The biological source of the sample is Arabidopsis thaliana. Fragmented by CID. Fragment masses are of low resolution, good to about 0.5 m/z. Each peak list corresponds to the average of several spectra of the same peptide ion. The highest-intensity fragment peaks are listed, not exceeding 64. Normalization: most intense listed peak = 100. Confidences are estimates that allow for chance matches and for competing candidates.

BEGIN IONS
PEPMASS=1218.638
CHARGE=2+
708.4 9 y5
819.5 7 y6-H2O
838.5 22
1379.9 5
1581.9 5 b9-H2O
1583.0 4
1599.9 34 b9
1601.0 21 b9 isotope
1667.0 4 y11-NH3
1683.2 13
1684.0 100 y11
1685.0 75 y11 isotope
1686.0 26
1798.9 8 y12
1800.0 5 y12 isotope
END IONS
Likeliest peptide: (itraq8)-DFADGELK(itraq8)DELFC(cam)IR (very likely)
Modified residues: an iTRAQ 8-plex tag on the N-terminus, an iTRAQ 8-plex tag on K8 and carbamidomethylation on C13
Molecular formula: C94[13C]14H170N26[15N]2O33S
Calculated mass: 2435.2616 Da
Matched intensity: 79%
Order not shown by the fragments: D1-A3, G5-D9, L11-R15